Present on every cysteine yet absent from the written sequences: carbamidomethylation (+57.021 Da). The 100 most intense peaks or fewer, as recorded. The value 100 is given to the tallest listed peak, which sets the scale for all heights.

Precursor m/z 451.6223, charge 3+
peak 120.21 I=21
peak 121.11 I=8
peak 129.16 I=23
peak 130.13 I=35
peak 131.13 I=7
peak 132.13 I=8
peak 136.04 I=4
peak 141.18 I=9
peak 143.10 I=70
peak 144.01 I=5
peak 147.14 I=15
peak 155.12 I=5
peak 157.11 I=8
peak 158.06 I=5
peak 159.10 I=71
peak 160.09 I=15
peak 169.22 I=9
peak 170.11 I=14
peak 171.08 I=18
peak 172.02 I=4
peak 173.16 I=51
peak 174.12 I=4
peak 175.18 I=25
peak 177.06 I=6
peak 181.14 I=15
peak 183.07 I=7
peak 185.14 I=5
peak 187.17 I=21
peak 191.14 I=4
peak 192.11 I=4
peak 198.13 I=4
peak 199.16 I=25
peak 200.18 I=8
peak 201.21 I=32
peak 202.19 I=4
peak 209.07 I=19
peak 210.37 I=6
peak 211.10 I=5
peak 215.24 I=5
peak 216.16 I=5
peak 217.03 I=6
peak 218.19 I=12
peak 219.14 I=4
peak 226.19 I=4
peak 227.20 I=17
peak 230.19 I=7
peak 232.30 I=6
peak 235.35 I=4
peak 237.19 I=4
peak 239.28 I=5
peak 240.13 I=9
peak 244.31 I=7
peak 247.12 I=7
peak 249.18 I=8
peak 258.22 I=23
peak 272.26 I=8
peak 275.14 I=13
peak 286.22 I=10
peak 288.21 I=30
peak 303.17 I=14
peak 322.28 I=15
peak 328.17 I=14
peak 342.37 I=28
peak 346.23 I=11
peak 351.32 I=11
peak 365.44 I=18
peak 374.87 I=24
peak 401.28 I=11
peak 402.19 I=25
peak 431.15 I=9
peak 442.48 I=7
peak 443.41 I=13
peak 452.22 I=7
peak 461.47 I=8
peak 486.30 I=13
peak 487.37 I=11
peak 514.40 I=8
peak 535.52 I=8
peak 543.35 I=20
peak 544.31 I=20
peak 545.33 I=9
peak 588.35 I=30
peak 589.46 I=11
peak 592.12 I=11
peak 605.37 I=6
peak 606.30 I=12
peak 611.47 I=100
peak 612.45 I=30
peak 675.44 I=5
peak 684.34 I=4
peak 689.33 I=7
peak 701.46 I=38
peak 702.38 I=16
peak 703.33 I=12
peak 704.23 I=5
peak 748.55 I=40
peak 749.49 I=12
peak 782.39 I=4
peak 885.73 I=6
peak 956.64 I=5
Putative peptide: GLLLAHHPLLLR
Assignment confidence: 99%
Elemental formula: C64H109N19O13
Calculated monoisotopic mass: 1351.8452 Da
Matched intensity: 32%
Bonds covered: 10 of 11
Organism: Mycolicibacterium smegmatis
What each peak is: [(143.10, "a2"), (157.11, "y1-H2O"), (171.08, "b2"), (175.18, "y1"), (201.21, "y3^2+"), (288.21, "y2"), (303.17, "b6^2+"), (374.87, "y6^2+"), (401.28, "y3"), (443.41, "y7^2+"), (514.40, "y4"), (535.52, "y9^2+"), (592.12, "y10^2+"), (605.37, "b6"), (611.47, "y5"), (612.45, "y5 13C"), (748.55, "y6"), (749.49, "y6 13C"), (956.64, "y8")]

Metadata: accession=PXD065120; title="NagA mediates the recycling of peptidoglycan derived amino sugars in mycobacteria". Source organism: Mycolicibacterium smegmatis. Digestion enzyme: trypsin. The instrument was Orbitrap Fusion. The fragment scans are low resolution (about ±0.5 m/z).